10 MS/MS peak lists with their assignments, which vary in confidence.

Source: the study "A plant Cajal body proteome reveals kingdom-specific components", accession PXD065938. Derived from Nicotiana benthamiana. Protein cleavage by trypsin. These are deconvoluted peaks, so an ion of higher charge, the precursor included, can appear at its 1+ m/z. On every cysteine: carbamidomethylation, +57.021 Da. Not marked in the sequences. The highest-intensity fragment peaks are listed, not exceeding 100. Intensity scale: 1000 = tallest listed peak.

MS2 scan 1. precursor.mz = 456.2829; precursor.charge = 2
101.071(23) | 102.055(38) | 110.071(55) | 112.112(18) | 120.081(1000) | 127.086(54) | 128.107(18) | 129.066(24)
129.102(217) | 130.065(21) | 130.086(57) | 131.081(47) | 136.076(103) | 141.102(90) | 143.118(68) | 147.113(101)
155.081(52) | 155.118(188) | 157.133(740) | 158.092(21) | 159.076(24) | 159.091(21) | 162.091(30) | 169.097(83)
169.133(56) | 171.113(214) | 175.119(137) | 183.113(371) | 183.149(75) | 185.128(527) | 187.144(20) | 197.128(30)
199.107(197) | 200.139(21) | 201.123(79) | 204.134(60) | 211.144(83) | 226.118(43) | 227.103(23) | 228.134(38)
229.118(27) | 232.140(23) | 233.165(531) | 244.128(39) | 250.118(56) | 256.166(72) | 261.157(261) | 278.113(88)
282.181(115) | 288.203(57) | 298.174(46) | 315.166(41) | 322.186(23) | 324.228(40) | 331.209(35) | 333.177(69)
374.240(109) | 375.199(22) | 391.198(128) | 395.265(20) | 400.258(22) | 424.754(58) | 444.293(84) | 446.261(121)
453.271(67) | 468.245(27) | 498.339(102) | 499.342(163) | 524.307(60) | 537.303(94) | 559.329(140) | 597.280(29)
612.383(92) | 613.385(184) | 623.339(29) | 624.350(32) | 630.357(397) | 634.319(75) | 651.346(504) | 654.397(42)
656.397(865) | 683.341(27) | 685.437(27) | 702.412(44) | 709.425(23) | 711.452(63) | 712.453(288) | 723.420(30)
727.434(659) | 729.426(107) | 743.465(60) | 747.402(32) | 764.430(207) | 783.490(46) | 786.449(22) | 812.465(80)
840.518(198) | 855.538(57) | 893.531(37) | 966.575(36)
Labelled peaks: y1 +K at 147.11, y2 +G at 204.13, y3 +E at 333.18, y4 +L at 446.26, y6 +PL at 656.40, y7 +A at 727.43, y8 +I at 840.52, b2 +AI at 185.13, b3 +A at 256.17, y1-H2O at 129.10, y1-NH3 at 130.09, y3-H2O at 315.17, y7-H2O at 709.43, a2 at 157.13, IAP internal at 282.18, PLL internal at 324.23, IAPL internal at 395.27, PLLE internal at 453.27, imm E at 102.06
Putative peptide: AIAPLLEGK [95%]

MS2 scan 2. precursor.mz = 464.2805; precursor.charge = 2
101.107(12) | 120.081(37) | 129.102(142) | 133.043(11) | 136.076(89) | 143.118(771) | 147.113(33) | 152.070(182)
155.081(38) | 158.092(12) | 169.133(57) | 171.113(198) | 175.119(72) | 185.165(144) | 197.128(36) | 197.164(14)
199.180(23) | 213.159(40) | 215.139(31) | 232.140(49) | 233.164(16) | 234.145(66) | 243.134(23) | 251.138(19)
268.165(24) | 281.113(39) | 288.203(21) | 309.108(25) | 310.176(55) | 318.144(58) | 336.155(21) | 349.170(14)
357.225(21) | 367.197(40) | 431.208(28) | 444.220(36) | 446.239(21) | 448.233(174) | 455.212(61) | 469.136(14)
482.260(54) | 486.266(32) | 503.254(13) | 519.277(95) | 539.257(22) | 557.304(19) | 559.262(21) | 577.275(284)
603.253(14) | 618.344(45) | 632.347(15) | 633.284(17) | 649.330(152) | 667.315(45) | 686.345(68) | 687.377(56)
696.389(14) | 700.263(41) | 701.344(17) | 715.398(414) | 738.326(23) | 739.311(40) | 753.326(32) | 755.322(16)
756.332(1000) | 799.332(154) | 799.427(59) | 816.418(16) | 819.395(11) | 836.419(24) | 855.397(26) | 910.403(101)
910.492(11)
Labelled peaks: y1 +K at 147.11, y2 +S at 234.15, y3 +D at 349.17, y5 +AV at 519.28, y6 +V at 618.34, y7 +P at 715.40, b2 +IV at 213.16, y1-H2O at 129.10, y5-H2O++ at 251.14, a2 at 185.17, imm K at 101.11
Putative peptide: IVPVAVDSK [95%]

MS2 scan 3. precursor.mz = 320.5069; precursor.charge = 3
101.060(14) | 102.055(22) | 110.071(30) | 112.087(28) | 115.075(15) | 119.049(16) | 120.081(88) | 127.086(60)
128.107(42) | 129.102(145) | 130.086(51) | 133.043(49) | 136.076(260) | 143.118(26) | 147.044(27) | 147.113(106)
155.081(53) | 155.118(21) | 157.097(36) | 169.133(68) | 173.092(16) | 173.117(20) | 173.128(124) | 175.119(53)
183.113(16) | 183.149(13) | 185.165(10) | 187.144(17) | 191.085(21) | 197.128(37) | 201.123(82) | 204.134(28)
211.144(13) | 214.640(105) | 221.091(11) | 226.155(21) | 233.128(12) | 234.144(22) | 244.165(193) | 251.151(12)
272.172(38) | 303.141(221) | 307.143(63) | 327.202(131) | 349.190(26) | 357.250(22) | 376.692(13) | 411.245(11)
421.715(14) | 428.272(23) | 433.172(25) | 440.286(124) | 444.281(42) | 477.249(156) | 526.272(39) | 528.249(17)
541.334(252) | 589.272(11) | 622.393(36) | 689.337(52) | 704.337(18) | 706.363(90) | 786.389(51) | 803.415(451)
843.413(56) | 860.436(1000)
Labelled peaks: nothing assigned
Putative peptide: none found

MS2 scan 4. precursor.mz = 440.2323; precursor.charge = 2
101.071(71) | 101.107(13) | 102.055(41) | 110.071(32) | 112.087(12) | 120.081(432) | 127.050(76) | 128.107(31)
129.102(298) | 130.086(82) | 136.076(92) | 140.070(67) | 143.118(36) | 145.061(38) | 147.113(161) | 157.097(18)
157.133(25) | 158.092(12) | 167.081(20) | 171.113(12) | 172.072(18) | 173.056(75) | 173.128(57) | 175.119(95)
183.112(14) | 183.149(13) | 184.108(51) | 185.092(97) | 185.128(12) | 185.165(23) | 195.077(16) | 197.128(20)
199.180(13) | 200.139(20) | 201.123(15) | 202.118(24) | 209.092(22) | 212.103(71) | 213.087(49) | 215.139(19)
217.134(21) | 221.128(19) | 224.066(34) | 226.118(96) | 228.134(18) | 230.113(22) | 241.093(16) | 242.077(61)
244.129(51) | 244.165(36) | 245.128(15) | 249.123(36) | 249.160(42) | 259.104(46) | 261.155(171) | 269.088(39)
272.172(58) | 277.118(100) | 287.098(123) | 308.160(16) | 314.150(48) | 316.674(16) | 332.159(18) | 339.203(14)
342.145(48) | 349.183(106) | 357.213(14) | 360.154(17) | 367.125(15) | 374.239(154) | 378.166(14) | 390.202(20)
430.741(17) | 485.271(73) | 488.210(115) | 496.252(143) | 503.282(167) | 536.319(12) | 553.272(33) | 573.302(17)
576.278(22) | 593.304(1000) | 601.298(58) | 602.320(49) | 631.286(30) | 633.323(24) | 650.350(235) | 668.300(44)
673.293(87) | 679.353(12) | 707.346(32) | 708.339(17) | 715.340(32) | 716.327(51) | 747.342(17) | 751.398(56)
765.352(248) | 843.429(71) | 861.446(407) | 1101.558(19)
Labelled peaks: y1 +K at 147.11, y2 +N at 261.16, y3 +L at 374.24, y4 +E at 503.28, y5 +F at 650.35, y6 +T at 751.40, b2 +QT at 230.11, y1-H2O at 129.10, y1-NH3 at 130.09, y2-NH3 at 244.13, y3-NH3 at 357.21, y4-H2O at 485.27, y5-NH3 at 633.32, y5-H2O++ at 316.67, b2-H2O at 212.10, b2-NH3 at 213.09, b3-NH3 at 360.15, b4-H2O at 488.21, b5-H2O at 601.30, b6-H2O at 715.34, b6-NH3 at 716.33, a1 at 101.07, a2 at 202.12, a3 at 349.18, TFE internal at 378.17, FEL internal at 390.20, imm K at 101.11, imm E at 102.06, imm F at 120.08
Putative peptide: QTFELNK [98%]

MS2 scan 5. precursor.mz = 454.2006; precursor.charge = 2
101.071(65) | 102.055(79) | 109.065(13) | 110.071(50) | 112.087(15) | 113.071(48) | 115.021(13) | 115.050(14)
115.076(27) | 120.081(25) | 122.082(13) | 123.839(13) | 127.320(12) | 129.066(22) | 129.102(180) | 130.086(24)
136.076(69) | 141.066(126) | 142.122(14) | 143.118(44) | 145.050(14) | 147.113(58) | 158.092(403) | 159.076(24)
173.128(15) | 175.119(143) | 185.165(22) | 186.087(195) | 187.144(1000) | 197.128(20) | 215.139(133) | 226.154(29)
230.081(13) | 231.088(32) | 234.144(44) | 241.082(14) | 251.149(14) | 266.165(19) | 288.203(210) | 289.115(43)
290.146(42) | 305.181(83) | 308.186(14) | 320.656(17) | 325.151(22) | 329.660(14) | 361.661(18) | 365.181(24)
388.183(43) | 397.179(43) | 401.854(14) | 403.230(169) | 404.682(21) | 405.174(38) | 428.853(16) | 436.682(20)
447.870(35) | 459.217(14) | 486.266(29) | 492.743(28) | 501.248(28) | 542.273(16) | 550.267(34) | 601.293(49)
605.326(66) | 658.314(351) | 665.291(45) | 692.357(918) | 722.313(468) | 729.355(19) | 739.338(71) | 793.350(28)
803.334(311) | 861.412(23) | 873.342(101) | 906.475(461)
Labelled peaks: y1 +R at 175.12, y2 +D at 290.15, y3 +L at 403.23, y4 +M(ox) at 550.27, y5 +D at 665.29, y6 +G at 722.31, y6++ at 361.66, y7 +A at 793.35, y7++ at 397.18, b2 +NA at 186.09, y4-CH4SO at 486.27, y5-CH4SO at 601.29, y6-CH4SO at 658.31, y6-CH4SO++ at 329.66, y7-CH4SO at 729.36, y7-CH4SO++ at 365.18, a2 at 158.09, imm R-NH3 at 112.09
Putative peptide: NAGDM(ox)LDR [98%]

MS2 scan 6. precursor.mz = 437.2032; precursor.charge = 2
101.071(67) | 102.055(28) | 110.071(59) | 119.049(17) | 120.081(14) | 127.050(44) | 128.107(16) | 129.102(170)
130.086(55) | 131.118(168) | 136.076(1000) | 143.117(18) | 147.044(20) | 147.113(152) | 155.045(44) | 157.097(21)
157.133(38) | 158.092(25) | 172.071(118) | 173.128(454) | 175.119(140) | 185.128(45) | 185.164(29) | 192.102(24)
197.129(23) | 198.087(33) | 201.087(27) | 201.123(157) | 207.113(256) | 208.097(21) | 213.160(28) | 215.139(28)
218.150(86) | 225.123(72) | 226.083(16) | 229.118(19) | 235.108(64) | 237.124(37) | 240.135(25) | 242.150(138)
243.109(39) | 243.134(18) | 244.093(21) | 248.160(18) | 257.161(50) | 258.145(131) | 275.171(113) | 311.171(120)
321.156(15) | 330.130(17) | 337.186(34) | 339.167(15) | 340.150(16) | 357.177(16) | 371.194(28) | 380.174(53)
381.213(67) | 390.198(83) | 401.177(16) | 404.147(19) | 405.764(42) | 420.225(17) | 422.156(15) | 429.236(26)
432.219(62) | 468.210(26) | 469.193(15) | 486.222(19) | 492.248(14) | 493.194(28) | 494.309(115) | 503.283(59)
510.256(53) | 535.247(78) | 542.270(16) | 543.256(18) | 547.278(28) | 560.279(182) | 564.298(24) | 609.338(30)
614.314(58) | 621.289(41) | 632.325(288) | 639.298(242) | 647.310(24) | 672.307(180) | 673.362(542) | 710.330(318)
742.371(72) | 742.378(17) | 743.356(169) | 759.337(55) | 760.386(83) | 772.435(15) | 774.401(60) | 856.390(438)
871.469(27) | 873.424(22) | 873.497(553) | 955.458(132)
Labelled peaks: y1 +K at 147.11, y2 +A at 218.15, y3 +Y at 381.21, y4 +E at 510.26, y5 +E at 639.30, y6 +A at 710.33, b2 +YA at 235.11, b4 +EE at 493.19, y1-H2O at 129.10, y1-NH3 at 130.09, y2-NH3 at 201.12, y4-H2O at 492.25, y5-H2O at 621.29, a2 at 207.11, AEE internal at 330.13, EEY-H2O internal at 404.15, EEY internal at 422.16, imm E at 102.06, imm Y at 136.08
Putative peptide: YAEEYAK [95%]

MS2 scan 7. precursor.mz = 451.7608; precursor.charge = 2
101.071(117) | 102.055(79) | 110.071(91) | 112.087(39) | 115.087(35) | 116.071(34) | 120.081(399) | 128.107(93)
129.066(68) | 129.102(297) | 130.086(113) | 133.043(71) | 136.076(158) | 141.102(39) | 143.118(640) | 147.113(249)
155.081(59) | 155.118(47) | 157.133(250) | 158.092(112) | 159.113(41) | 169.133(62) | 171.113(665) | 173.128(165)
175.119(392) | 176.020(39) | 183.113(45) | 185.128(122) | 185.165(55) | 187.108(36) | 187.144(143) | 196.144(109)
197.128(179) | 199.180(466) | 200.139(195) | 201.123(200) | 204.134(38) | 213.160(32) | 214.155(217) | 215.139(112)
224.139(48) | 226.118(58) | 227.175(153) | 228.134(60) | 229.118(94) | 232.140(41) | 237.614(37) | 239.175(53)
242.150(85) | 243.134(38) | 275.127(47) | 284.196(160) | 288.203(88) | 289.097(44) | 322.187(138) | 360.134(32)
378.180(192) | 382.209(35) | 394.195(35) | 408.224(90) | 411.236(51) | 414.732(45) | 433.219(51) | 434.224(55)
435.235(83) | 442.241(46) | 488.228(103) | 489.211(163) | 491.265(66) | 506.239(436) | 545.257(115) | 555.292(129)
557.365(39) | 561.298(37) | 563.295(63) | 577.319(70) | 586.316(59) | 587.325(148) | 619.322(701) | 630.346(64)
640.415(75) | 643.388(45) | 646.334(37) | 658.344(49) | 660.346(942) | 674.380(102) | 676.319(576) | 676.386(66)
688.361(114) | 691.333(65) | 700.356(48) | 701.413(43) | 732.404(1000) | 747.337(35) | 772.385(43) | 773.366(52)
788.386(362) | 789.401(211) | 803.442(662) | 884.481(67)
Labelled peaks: y1 +K at 147.11, y3 +CA at 378.18, y4 +Q at 506.24, y5 +I at 619.32, y6 +L at 732.40, y7 +A at 803.44, b2 +VA at 171.11, b3 +L at 284.20, y1-H2O at 129.10, y1-NH3 at 130.09, y2-H2O at 200.14, y2-NH3 at 201.12, y4-H2O at 488.23, y4-NH3 at 489.21, a2 at 143.12, QCA internal at 360.13, imm Q at 101.07, imm C(cam) at 133.04
Putative peptide: VALIQCAK [95%]

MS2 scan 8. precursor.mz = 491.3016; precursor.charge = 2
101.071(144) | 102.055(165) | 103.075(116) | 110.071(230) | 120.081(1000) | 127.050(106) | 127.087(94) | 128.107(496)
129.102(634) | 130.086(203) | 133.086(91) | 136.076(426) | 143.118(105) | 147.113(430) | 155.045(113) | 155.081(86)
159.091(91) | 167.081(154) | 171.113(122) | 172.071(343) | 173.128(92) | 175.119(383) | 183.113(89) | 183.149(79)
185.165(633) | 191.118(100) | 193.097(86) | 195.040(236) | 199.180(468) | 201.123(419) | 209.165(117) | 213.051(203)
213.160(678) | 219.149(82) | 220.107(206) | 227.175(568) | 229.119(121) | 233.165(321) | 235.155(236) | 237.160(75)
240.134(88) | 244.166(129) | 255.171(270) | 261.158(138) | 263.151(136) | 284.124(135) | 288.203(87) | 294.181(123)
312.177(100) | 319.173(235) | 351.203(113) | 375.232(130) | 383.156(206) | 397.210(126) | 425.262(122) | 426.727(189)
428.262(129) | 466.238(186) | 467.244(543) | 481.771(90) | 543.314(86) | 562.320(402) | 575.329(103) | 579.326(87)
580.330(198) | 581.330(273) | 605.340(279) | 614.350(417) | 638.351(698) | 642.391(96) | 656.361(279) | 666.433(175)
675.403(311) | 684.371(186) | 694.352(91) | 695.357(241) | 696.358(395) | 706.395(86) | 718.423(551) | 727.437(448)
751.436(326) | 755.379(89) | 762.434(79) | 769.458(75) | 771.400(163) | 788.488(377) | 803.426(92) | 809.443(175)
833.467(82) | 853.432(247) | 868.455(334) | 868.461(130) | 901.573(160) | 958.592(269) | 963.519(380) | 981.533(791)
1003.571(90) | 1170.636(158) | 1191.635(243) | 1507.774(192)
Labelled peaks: nothing assigned
Putative peptide: unknown

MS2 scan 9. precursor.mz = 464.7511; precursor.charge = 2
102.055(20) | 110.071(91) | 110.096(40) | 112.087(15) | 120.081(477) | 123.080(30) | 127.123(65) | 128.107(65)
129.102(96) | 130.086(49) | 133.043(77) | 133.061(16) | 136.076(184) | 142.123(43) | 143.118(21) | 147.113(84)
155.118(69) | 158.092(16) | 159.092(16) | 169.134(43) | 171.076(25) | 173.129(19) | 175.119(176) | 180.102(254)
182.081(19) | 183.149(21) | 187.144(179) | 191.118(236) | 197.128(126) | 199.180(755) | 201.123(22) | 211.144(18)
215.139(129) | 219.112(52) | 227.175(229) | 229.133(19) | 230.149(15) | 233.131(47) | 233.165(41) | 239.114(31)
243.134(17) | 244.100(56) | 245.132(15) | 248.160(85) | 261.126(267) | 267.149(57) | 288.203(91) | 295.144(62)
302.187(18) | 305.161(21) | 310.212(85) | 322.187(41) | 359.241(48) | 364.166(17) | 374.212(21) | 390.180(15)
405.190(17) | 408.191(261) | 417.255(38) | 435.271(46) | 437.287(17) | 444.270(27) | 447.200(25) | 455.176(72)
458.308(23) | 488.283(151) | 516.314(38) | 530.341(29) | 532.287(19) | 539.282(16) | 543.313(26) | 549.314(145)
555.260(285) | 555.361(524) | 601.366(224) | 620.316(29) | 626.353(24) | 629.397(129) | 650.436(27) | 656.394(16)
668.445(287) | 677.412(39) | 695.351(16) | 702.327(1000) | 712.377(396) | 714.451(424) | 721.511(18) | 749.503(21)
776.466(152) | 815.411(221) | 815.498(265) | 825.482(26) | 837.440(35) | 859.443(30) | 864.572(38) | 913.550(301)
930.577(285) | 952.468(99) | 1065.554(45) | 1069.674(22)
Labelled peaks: y1 +K at 147.11, y2 +T at 248.16, y3 +C at 408.19, y4 +F at 555.26, y5 +F at 702.33, y6 +L at 815.41, b2 +LL at 227.18, y1-H2O at 129.10, y1-NH3 at 130.09, y2-H2O at 230.15, y3-H2O at 390.18, a2 at 199.18, FFC internal at 455.18, imm F at 120.08, imm C(cam) at 133.04
Putative peptide: LLFFCTK [98%]

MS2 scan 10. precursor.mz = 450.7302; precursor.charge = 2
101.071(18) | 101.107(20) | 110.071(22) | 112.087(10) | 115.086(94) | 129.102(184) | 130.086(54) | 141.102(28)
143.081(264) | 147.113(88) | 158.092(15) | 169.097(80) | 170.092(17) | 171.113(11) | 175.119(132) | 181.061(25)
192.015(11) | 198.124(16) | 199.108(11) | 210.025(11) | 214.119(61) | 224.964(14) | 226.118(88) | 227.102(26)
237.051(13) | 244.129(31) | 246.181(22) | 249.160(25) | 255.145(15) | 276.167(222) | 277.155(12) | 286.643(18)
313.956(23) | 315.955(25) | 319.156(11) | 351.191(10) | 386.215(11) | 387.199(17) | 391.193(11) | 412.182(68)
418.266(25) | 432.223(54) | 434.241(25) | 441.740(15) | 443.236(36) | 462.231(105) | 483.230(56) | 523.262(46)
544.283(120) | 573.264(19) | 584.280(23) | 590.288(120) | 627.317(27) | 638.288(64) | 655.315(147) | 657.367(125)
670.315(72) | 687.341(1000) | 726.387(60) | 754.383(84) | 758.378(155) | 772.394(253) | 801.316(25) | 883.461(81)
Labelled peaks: y1 +R at 175.12, y2 +T at 276.17, y3 +D at 391.19, y4 +A at 462.23, y5 +Q at 590.29, y6 +P at 687.34, y7 +A at 758.38, b2 +AA at 143.08, b3 +A at 214.12, y1-NH3 at 158.09, y5-NH3 at 573.26, y5-H2O++ at 286.64, y6-NH3 at 670.32, a2 at 115.09, AP-CO internal at 141.10, AP internal at 169.10, PQ-CO internal at 198.12, PQ internal at 226.12, PQAD internal at 412.18, imm Q at 101.07, imm R-NH3 at 112.09
Putative peptide: AAAPQADTR [99%]